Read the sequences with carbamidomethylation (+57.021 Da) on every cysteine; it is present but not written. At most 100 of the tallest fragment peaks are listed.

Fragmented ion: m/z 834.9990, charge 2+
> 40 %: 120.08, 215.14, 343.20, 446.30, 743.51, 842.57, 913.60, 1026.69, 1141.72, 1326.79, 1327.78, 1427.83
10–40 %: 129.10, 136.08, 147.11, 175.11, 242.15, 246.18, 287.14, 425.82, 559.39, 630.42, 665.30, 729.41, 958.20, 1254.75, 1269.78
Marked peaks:
- 129.10: y_1-H2O
- 147.11: y_1
- 215.14: int. IT
- 242.15: b_3
- 246.18: y_2
- 287.14: int. TGQ
- 343.20: b_4
- 446.30: y_4
- 559.39: y_5
- 630.42: y_6
- 743.51: y_7
- 842.57: y_8
- 913.60: y_9
- 1026.69: y_10
- 1141.72: y_11
- 1269.78: y_12
- 1326.79: y_13
- 1427.83: y_14
Best candidate: GAITGQDLAVLALSIVK
Confidence in the match: 0.99
Modifications: none
Calculated mass: 1667.9822 Da
Error: +0.8 ppm
Backbone bonds with an ion: 13 of 16
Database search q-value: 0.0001
Species: Aspergillus brasiliensis
Order not shown by the fragments: G1-I3, S14-I15

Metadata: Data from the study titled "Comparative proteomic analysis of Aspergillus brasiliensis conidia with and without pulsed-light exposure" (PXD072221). Material from Aspergillus brasiliensis CBS 101740 was analysed. Sample details: strain: CBS 101740; material: conidia; treatment: pulsed light; dose: 1.24 J/cm2. Proteins were digested with trypsin. Which instrument? Q Exactive HF.